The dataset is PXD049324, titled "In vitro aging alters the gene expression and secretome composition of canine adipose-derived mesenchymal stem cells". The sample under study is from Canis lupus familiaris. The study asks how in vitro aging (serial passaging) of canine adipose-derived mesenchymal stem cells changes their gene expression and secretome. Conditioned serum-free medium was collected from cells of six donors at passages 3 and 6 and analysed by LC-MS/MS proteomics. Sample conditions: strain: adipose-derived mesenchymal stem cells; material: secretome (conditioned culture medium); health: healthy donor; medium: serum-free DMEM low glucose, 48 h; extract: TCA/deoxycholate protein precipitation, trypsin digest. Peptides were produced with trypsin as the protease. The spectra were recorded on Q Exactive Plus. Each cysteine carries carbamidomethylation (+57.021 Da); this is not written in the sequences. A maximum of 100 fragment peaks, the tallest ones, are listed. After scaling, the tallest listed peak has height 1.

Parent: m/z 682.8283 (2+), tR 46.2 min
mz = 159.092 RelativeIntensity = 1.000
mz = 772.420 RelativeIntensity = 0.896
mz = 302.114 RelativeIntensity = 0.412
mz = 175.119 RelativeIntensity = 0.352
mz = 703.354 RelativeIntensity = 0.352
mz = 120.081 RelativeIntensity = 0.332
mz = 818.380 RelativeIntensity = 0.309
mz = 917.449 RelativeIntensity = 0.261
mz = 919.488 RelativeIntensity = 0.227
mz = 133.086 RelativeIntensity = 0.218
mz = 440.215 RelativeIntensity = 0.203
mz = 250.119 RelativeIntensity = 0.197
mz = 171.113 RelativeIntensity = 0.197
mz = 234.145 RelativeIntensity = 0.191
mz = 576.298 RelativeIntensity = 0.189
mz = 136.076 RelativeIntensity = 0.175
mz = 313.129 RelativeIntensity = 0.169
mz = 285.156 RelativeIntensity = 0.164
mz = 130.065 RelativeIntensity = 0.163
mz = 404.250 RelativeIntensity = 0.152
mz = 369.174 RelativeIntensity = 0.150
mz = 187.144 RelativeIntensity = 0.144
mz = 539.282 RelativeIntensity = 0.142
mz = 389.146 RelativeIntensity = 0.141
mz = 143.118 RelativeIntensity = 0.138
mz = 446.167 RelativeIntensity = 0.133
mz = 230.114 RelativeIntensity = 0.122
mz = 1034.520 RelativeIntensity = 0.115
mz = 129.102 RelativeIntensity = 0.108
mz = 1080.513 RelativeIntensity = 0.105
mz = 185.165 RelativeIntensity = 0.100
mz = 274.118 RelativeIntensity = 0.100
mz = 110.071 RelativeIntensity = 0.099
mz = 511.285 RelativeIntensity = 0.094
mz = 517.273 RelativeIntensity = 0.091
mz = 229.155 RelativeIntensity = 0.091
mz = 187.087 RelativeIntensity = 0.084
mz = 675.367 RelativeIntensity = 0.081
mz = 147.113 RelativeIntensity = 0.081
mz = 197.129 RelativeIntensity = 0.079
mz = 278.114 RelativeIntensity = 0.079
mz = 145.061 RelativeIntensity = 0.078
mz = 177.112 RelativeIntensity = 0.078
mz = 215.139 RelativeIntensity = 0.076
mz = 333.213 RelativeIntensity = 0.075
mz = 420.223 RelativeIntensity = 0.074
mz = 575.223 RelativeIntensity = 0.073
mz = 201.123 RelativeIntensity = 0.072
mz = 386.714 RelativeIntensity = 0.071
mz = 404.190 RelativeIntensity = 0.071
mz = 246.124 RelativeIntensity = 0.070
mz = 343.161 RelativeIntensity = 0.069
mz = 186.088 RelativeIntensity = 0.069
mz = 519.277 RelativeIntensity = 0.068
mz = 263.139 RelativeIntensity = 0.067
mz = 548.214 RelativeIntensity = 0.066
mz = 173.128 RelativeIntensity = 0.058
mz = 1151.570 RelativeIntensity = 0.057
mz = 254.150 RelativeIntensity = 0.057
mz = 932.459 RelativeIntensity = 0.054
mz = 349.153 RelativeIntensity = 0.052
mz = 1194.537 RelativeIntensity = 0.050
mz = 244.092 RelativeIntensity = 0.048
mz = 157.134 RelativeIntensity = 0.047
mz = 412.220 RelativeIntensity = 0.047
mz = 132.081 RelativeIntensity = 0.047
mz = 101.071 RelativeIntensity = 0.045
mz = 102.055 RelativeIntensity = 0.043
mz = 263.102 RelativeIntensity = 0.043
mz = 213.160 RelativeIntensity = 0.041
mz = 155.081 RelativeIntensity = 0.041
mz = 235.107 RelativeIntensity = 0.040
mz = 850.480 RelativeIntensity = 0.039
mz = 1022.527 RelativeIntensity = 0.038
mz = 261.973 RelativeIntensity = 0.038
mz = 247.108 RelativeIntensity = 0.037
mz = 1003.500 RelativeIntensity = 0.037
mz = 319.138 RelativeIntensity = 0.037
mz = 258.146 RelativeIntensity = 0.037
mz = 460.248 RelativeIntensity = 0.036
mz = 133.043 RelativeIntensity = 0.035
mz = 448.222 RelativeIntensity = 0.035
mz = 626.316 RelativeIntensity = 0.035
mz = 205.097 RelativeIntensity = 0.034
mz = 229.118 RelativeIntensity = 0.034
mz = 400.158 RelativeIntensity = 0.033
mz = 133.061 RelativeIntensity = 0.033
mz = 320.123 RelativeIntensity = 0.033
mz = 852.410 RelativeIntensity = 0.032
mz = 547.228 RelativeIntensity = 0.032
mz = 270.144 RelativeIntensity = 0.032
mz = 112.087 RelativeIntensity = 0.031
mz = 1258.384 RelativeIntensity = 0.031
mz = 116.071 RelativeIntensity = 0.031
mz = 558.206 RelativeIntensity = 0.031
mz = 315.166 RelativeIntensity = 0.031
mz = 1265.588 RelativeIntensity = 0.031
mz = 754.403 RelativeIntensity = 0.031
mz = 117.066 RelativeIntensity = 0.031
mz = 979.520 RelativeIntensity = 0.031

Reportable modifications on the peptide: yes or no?
No, nothing to report.

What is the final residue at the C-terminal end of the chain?
Lysine [K].

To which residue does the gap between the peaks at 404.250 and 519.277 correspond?
The difference is 115.027, which corresponds to aspartate (D), residue mass 115.027.

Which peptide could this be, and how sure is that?
GSWDFPVGDAVSK (firm, 99%)

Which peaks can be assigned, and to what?
  147.113 y1
  234.145 y2
  333.213 y3
  404.250 y4
  519.277 y5
  576.298 y6
  675.367 y7
  772.420 y8
  386.714 y8++
  919.488 y9
  460.248 y9++
  1034.520 y10
  145.061 b2
  446.167 b4
  129.102 y1-H2O
  754.403 y8-H2O
  313.129 b3-H2O
  575.223 b5-H2O
  117.066 a2
  244.092 int GDA
  254.150 int PVG
  258.146 int AVS
  343.161 int VGDA
  369.174 int PVGD
  389.146 int SWD
  440.215 int PVGDA
  539.282 int PVGDAV
  120.081 imm F
  159.092 imm W